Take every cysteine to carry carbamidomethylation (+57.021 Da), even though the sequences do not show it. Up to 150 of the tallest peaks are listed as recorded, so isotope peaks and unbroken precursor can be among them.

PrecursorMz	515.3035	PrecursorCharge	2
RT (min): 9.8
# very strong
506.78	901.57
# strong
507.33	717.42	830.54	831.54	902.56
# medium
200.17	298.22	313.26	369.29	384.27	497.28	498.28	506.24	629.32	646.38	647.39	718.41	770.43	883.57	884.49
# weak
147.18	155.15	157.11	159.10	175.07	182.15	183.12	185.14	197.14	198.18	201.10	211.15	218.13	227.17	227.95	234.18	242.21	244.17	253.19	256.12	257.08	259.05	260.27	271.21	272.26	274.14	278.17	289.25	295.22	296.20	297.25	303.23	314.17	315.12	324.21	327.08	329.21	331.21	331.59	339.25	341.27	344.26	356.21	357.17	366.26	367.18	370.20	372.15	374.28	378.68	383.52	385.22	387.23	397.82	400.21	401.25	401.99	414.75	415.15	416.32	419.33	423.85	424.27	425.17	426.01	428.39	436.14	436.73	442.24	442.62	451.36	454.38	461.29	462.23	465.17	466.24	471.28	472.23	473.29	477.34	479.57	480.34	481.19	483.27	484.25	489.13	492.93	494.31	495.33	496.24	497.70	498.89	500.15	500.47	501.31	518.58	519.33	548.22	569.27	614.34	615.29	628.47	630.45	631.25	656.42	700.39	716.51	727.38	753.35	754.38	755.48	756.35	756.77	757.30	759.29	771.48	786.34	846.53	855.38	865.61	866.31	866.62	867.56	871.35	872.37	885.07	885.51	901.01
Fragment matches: 147.18 = y1+ | 260.27 = y2+ | 374.28 = y3+ | 461.29 = y4+ | 646.38 = y6+ | 717.42 = y7+ | 830.54 = y8+ | 901.57 = y9+ | 200.17 = b2+ | 313.26 = b3+ | 384.27 = b4+ | 770.43 = b8+ | 883.57 = b9+ | 242.21 = y2-H2O+ | 629.32 = y6-NH3+ | 700.39 = y7-NH3+ | 182.15 = b2-H2O+ | 183.12 = b2-NH3+ | 295.22 = b3-H2O+ | 366.26 = b4-H2O+ | 495.33 = b5-NH3+ | 506.24 = p-H2O++ | 385.22 = b4+ isotope | 462.23 = y4+ isotope | 496.24 = b5-NH3+ isotope | 630.45 = y6-NH3+ isotope | 647.39 = y6+ isotope | 718.41 = y7+ isotope | 771.48 = b8+ isotope | 831.54 = y8+ isotope | 902.56 = y9+ isotope
Suggested sequence: KALAQGSNLK, 0.99
Chemical formula: C44H80N14O14
Calculated mass: 1028.5978 Da
Intensity explained: 51%
Bond coverage: 8 of 9
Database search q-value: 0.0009
Protein match: Large ribosomal subunit protein uL23 N-terminal domain-containing protein (AB1Y20_023736, A0AB34JH39)
Protein's organism: Prymnesium parvum
Peptide ends: one end was not made by the enzyme
Order not shown by the fragments: Q5-G6

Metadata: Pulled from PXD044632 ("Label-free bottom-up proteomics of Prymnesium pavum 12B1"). The specimen is from Prymnesium parvum. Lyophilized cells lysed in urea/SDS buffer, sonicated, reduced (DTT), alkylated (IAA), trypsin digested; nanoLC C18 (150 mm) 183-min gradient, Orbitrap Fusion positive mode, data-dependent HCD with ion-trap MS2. Recorded for this sample: strain: 12B1; material: lyophilized cell pellet; extract: tryptic peptides (urea/SDS lysate). The proteins had been digested by trypsin. The spectra come from Orbitrap Fusion, and fragmentation was by CID. Fragment tolerance: 0.5 m/z.